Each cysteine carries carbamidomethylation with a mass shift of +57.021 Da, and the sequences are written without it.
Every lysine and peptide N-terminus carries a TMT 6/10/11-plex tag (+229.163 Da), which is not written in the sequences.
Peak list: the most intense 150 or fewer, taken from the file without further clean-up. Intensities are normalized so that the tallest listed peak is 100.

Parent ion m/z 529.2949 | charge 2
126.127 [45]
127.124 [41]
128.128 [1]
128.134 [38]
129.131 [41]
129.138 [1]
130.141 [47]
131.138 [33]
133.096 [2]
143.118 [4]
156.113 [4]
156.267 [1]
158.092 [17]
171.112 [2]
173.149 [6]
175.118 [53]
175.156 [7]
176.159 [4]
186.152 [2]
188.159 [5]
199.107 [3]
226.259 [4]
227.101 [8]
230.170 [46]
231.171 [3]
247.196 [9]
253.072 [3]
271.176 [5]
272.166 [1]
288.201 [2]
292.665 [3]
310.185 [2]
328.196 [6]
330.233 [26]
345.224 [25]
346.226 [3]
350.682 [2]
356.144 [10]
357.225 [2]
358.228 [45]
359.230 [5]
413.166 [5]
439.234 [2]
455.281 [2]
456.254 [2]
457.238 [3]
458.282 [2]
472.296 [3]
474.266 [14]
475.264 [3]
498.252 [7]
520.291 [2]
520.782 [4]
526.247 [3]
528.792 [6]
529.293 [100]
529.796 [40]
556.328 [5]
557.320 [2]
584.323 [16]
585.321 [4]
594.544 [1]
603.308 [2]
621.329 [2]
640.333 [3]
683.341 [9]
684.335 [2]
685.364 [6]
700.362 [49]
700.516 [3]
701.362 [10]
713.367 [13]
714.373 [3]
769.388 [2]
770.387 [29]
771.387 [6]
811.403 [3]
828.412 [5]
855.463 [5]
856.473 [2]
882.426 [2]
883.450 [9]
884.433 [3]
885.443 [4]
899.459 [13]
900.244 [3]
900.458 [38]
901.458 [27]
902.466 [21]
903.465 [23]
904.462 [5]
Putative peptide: QPEEGLR
Est. probability: 99%
PTMs: only the fixed ones
Elemental formula: C42[13C]4H77N12[15N]O15
Bond coverage: 6 of 6
From protein: Condensin-2 complex subunit G2 (NCAPG2, Q86XI2)
Taxon: Homo sapiens
Observed mass: 1056.575 Da
Order not fixed by the main ion series: none
Labelled peaks: reporter ion = 126.127, reporter ion = 127.124, reporter ion = 128.128, reporter ion = 128.134, reporter ion = 129.131, reporter ion = 129.138, reporter ion = 130.141, reporter ion = 131.138, int. GL-CO = 143.118, y1-NH3 = 158.092, int. GL = 171.112, y1 = 175.118, int. PE-CO = 199.107, int. PE = 227.101, cleaved tag = 230.170, cleaved tag 13C = 231.171, y2-NH3 = 271.176, y2 = 288.201, y3-NH3 = 328.196, a1 = 330.233, y3 = 345.224, y3 13C = 346.226, y6²⁺ = 350.682, int. PEE = 356.144, b1 = 358.228, b1 13C = 359.230, int. PEEG = 413.166, b2 = 455.281, y4-H2O = 456.254, y4-NH3 = 457.238, y4 = 474.266, parent-H2O²⁺ = 520.291, parent-NH3²⁺ = 520.782, int. PEEGL = 526.247, parent²⁺ = 529.293, parent²⁺ 13C = 529.796, a3 = 556.328, b3 = 584.323, b3 13C = 585.321, y5 = 603.308, y6-NH3 = 683.341, y6 = 700.362, y6 13C = 701.362, b4 = 713.367, b4 13C = 714.373, b5 = 770.387, b5 13C = 771.387

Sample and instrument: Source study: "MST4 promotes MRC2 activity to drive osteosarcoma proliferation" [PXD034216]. The sample is from Homo sapiens. Sample details: strain: SaOS-2; material: osteosarcoma cells; tmt mix: MST4 overexpression and empty vector control, three replicates each. The protease used was trypsin. Tandem mass spectra were obtained on Orbitrap Fusion by means of HCD fragmentation.